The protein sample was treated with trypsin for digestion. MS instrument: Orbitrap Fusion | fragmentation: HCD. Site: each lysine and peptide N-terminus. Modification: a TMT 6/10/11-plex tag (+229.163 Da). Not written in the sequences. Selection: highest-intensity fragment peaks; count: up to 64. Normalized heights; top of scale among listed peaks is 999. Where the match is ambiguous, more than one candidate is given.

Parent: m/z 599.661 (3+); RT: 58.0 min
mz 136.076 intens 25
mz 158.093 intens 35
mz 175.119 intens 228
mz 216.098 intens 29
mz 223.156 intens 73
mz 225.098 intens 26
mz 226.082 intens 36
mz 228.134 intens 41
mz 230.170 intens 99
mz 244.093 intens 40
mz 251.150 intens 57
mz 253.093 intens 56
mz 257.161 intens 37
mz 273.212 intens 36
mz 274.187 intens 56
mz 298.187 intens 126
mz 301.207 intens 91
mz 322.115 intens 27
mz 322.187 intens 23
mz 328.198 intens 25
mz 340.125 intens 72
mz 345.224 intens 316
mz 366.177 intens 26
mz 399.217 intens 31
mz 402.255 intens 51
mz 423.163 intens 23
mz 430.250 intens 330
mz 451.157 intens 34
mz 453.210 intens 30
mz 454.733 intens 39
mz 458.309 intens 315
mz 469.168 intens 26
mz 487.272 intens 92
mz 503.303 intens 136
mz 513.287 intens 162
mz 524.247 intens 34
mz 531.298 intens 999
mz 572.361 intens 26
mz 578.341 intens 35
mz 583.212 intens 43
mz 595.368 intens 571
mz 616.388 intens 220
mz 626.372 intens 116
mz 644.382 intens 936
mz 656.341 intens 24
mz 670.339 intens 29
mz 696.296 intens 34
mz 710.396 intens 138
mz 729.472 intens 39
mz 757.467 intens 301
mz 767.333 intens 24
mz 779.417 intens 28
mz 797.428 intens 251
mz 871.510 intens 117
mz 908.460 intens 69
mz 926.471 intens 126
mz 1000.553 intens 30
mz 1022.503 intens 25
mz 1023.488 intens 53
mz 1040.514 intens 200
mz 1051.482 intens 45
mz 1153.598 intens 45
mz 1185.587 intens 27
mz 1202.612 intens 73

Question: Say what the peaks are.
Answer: 531.298 (b3), 644.382 (b4), 595.368 (y5), 430.250 (b2), 345.224 (y3), 458.309 (y4), 757.467 (b5), 797.428 (y7), 175.119 (y1), 616.388 (a4), 1040.514 (y9), 513.287 (b3-H2O), 710.396 (y6), 503.303 (a3), 926.471 (y8), 298.187 (y5^2), 871.510 (b6), 626.372 (b4-H2O), 230.170 (intact tag), 301.207 (b1), 223.156 (HI-CO internal), 1202.612 (b9), 340.125 (SDH internal), 908.460 (y8-H2O), 251.150 (HI internal), 274.187 (y2), 253.093 (DH internal), 1023.488 (y9-NH3), 402.255 (a2), 1153.598 (y10), 228.134 (LN internal), 244.093 (NE internal), 729.472 (a5), 454.733 (y8-H2O^2), 257.161 (y2-NH3), 273.212 (a1), 226.082 (NE-H2O internal), 158.093 (y1-NH3), 578.341 (y5-NH3), 399.217 (y7^2), 1000.553 (b7), 453.210 (SDHI internal), 216.098 (NE-CO internal), 670.339 (b10^2), 779.417 (y7-H2O), 322.115 (SDH-H2O internal), 1185.587 (b9-NH3), 225.098 (DH-CO internal), 469.168 (ESDH internal), 366.177 (DHI internal), 328.198 (y3-NH3), 1022.503 (y9-H2O), 322.187 (HIA internal)

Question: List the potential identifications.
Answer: AETLLNESDHIAVR
Certainty: secure